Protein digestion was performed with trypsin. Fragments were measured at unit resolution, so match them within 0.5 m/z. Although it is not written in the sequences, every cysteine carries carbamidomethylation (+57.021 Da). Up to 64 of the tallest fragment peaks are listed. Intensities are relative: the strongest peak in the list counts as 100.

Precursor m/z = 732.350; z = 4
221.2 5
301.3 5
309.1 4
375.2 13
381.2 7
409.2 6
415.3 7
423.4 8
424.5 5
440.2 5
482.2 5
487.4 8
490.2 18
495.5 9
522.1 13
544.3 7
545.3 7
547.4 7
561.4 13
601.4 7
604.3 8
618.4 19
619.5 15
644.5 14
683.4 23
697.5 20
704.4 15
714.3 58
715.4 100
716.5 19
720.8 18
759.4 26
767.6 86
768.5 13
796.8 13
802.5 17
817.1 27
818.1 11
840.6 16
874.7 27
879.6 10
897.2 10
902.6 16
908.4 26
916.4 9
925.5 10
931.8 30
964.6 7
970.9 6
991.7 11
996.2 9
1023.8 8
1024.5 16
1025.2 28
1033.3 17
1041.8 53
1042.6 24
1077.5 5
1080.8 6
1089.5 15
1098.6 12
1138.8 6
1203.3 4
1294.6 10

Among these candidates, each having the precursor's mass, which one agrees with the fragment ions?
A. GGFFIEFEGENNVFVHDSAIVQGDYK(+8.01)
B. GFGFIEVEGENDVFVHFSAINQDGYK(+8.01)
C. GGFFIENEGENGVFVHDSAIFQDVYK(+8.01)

GFGFIEVEGENDVFVHFSAINQDGYK(+8.01), labeled B. Tally of matched b and y ions: 10 for A, 26 for B and 10 for C.

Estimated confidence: very strong, 99%
Peak labels:
375.2  y3
381.2  a4
409.2  b4
423.4  y7^2
490.2  y4
522.1  b5
545.3  y14^3
601.4  y5-NH3
618.4  y5
644.5  y11^2
697.5  b13^2
714.3  y6-H2O
715.4  y6-NH3
716.5  y6-NH3 M+1
767.6  y13^2
802.5  y21^3
817.1  y14^2
874.7  y15^2
879.6  b8
908.4  y24^3 or a9
916.4  y8
931.8  y16^2
996.2  y17^2
1024.5  y18^2
1041.8  b19^2
1138.8  y20^2
1203.3  y21^2
1294.6  b12